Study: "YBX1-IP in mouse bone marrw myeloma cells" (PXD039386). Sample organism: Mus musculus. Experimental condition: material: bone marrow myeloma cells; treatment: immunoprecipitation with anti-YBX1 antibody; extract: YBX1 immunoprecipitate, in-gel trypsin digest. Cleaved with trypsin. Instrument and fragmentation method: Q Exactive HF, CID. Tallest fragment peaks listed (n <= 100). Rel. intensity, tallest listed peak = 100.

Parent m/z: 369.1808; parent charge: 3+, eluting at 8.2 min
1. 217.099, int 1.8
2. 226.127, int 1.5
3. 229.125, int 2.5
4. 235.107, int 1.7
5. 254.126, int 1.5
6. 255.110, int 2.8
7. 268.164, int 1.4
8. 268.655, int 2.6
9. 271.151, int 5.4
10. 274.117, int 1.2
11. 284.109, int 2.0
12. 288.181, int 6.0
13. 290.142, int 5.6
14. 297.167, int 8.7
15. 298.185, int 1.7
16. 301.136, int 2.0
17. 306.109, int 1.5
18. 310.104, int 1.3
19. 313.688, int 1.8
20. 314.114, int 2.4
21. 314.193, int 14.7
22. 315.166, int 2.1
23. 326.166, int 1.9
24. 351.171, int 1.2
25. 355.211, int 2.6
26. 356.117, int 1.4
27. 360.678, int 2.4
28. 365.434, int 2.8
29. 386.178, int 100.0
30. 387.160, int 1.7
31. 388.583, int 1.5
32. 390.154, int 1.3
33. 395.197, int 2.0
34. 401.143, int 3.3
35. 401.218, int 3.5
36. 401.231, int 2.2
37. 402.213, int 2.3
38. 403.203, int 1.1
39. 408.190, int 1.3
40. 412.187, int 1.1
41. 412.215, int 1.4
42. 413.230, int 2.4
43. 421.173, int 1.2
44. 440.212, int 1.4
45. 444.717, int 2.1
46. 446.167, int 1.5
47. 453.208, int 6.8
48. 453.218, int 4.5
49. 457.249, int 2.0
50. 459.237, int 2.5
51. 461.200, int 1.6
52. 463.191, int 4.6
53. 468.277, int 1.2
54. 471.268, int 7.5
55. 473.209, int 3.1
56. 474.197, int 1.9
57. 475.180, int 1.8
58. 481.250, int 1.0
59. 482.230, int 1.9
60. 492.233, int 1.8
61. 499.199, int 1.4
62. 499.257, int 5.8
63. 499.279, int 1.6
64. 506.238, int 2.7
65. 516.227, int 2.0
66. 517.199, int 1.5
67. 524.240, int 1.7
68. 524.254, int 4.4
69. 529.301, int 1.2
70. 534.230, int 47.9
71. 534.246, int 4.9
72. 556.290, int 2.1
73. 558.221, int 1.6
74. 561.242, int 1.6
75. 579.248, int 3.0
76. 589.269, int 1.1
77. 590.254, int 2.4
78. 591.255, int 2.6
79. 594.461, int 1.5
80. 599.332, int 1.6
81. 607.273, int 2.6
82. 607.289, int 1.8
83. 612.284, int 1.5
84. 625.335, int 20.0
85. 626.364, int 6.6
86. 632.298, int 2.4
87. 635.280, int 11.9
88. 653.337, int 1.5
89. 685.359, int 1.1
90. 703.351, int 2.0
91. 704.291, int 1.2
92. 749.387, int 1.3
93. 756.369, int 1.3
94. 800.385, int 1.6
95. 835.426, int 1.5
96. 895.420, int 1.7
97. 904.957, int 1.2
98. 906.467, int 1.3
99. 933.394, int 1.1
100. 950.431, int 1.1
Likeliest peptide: none found